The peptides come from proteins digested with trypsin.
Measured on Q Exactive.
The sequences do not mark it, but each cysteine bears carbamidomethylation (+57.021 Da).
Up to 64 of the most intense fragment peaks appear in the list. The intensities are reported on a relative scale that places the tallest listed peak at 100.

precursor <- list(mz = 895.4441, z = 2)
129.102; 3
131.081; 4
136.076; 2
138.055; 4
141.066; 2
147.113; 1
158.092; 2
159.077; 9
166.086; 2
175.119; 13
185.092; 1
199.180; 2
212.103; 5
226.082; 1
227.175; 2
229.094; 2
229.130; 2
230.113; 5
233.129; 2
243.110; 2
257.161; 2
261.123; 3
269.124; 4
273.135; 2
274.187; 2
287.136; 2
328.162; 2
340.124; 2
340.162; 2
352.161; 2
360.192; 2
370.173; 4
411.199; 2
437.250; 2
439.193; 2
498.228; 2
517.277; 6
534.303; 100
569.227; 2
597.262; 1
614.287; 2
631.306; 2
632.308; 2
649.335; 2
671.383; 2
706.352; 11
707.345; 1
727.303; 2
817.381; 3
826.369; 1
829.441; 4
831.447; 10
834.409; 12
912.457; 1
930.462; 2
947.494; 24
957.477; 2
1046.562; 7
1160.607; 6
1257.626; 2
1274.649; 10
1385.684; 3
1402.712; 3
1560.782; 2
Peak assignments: y1+ at 175.119, y2+ at 274.187, y3+ at 437.250, y4+ at 534.303, y5+ at 649.335, y6+ at 706.352, y7+ at 834.409, y8+ at 947.494, y9+ at 1046.562, y10+ at 1160.607, y11+ at 1274.649, y12+ at 1402.712, y14+ at 1560.782, b2+ at 159.077, b3+ at 230.113, b4+ at 287.136, y1-NH3+ at 158.092, y2-NH3+ at 257.161, y4-NH3+ at 517.277, y5-NH3+ at 632.308, y7-NH3+ at 817.381, y8-NH3+ at 930.462, y11-NH3+ at 1257.626, y12-NH3+ at 1385.684, b2-H2O+ at 141.066, b3-H2O+ at 212.103, b4-H2O+ at 269.124, b5-H2O+ at 370.173, b6-H2O+ at 498.228, b8-NH3+ at 727.303, b9-NH3+ at 826.369, a2+ at 131.081, internal NN at 229.094, internal PY-CO at 233.129, internal QN at 243.110, internal PY at 261.123, internal NNV at 328.162, internal PYV at 360.192, immonium Y at 136.076
Possible peptides:
- SAAGTQNNVLQGDPYVR [almost certain, 99%]
Modified residues: none
Elemental formula: C75H120N24O27
Monoisotopic mass: 1788.8755 Da
Explained intensity: 82%
Bonds covered: 15 of 16